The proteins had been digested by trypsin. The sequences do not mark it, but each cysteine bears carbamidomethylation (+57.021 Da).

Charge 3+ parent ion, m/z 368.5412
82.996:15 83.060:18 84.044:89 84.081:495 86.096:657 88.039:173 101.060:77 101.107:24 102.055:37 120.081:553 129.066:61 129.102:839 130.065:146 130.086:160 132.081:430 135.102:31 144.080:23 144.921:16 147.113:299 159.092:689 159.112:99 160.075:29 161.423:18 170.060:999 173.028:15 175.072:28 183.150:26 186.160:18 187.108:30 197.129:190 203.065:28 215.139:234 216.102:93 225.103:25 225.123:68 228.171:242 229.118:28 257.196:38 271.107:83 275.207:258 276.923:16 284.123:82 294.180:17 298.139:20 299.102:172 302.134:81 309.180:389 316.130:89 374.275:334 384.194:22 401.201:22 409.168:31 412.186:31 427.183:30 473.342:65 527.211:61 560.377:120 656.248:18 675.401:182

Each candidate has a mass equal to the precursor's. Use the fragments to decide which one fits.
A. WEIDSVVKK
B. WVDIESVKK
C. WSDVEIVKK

WEIDSVVKK (A). In terms of matched b and y ions, the counts are 7 for A, 3 for B and 3 for C.

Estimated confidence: very high
Assigned peaks:
imm E-18	84.044
imm K-17	84.081
imm L/I	86.096
imm D	88.039
imm K	101.107
imm E	102.055
y1-18	129.102
y1-17	130.086
y1	147.113
imm W	159.092
y2-18	257.196
y2	275.207
internal DSV-18	284.123
internal DSV	302.134
b2	316.130
y3	374.275
internal DSVV	401.201
y4	473.342
y5	560.377
y6	675.401